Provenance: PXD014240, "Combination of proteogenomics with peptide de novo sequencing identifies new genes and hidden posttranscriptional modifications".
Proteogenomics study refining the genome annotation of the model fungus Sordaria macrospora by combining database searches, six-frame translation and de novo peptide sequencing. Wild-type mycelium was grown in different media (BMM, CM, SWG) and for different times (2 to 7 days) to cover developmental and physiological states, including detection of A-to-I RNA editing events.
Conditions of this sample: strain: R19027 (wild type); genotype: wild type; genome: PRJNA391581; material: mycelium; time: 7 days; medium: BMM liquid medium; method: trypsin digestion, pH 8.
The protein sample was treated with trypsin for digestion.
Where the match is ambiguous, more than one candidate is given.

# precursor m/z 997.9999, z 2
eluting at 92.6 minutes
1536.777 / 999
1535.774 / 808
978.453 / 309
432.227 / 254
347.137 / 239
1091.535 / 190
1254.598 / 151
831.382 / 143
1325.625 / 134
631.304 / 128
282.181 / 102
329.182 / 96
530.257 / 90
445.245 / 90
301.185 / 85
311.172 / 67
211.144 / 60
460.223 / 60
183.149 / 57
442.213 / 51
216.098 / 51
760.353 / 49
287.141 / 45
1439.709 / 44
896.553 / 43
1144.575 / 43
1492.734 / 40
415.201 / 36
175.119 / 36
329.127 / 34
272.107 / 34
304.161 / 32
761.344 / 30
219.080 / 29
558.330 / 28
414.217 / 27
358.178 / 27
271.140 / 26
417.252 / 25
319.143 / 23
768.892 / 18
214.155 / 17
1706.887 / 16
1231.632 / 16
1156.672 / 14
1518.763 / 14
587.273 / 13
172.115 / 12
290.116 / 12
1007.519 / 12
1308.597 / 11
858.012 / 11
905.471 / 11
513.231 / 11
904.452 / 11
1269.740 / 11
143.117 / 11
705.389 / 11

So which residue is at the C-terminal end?
R (arginine).

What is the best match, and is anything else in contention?
MSAGIPLAYIFAETPEER (99%)

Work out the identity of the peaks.
175.12 y1 | 183.15 int IP-28 | 211.14 int IP | 216.10 int SAG | 219.08 b2 | 272.11 b3-18 | 282.18 int PLA | 290.12 b3 | 304.16 y2 | 319.14 a4 | 329.13 b4-18 | 329.18 int SAGI | 347.14 b4 | 432.23 a5 | 442.21 b5-18 | 445.25 int PLAY | 460.22 b5 | 513.23 y4-17 | 530.26 y4 | 558.33 int PLAYI | 631.30 y5 | 760.35 y6 | 831.38 y7 | 904.45 b9 | 978.45 y8 | 1091.54 y9 | 1254.60 y10 | 1325.63 y11 | 1535.77 y13 | 1536.78 y13 isotope

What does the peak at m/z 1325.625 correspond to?
The peak at m/z 1325.625 is the ion y11, which here means the last 11 residues (AYIFAETPEER), charge 1+.

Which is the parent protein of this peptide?
Protein disulfide-isomerase (SMACR_00384, A0A8S8ZR77), residues 242 to 259.

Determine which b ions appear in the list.
b2, b3, b4, b5 and b9.

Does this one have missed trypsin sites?
Missed cleavages: none.